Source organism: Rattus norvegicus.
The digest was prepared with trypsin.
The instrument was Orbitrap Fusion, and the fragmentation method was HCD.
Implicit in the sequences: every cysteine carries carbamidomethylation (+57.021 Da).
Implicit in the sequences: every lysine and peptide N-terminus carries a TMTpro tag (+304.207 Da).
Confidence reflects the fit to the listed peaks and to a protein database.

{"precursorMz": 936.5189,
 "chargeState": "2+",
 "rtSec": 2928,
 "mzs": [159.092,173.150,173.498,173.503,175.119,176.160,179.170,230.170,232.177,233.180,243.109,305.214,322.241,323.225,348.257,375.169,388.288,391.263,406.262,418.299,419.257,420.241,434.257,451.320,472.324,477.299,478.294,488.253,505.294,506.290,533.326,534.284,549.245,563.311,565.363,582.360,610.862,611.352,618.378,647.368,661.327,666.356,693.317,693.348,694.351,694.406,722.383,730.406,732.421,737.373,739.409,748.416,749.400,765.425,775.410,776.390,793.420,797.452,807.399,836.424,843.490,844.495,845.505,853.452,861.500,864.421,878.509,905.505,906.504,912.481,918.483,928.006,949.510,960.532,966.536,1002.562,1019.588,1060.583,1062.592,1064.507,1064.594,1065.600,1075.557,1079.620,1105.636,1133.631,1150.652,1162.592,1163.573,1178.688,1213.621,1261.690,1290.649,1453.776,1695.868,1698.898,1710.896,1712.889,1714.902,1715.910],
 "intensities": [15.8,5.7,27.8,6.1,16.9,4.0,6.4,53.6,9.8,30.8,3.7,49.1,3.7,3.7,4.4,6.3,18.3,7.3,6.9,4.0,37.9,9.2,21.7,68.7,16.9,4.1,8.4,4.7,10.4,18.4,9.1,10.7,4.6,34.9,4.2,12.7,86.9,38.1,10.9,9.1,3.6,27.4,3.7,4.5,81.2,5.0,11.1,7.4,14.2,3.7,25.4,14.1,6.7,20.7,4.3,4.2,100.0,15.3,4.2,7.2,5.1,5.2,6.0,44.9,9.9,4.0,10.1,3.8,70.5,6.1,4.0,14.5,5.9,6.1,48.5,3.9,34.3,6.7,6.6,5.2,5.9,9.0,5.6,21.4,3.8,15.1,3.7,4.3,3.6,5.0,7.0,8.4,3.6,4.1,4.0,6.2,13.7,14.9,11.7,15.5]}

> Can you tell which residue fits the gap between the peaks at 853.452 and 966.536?
The gap amounts to 113.084; the matching residue is leucine or isoleucine (L/I) at residue mass 113.084.

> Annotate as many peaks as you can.
451.320 (y1), 611.352 (y2), 739.409 (y3), 853.452 (y4), 966.536 (y5), 1079.620 (y6), 1178.688 (y7), 1453.776 (y10), 419.257 (b1), 506.290 (b2), 563.311 (b3), 694.351 (b4), 793.420 (b5), 906.504 (b6), 1019.588 (b7), 1133.631 (b8), 1261.690 (b9), 722.383 (y3-17), 836.424 (y4-17), 949.510 (y5-17), 1062.592 (y6-17), 775.410 (b5-18), 776.390 (b5-17), 1002.562 (b7-17), 391.263 (a1), 478.294 (a2), 666.356 (a4), 765.425 (a5), 878.509 (a6), 1105.636 (a8), 928.006 (p-17(2+)), 243.109 (int(NQ)), 375.169 (int(SGMV)), 305.214 (cleaved tag)

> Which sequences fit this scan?
NSGMVILNQCK, near certain, 99%

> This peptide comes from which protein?
Copine 4 (Cpne4, A0ABK0LVU1), residues 297 to 307.

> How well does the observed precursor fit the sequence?
Against the calculated m/z of 936.5200, the error is -1.2 ppm.